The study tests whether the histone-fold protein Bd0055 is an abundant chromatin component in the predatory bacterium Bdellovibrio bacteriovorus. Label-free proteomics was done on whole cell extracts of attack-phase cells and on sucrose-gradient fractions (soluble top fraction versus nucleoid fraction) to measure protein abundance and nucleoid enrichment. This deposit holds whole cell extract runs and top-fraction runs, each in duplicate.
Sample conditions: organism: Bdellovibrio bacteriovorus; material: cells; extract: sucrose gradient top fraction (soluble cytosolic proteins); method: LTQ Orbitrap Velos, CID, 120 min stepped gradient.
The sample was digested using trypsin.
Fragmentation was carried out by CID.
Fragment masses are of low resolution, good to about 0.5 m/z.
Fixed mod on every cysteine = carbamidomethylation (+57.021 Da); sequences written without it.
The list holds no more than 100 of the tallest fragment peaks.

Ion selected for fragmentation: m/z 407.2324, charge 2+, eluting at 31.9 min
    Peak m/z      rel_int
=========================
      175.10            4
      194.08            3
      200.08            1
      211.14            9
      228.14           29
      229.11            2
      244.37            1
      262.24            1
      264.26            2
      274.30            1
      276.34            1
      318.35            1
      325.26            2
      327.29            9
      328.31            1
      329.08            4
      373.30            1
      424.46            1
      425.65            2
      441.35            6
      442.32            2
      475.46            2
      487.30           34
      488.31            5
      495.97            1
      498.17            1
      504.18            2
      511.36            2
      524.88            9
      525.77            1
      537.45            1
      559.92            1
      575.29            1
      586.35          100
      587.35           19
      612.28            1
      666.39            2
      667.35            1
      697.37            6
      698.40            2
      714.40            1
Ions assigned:
175.10 → y1 +R
487.30 → y4 +NPT
586.35 → y5 +V
228.14 → b2 +VQ
327.29 → b3 +V
441.35 → b4 +N
697.37 → y6-NH3
211.14 → b2-NH3
442.32 → b4 M+1
488.31 → y4 M+1
587.35 → y5 M+1
698.40 → y6-NH3 M+1
ID: VQVNPTR (0.99)
PTMs: none | Molecular formula: C34H60N12O11 | Theoretical neutral mass: 812.4505 Da | Explained intensity: 81% | Bond coverage: 4 of 6 | Protein: Fimbrial assembly protein (B9G79_14195, A0A1Z3NB10) | Location: 139-145 | Organism: Bdellovibrio bacteriovorus | Neutral mass: 812.450 Da | Order not shown by the fragments: V1-Q2, P5-T6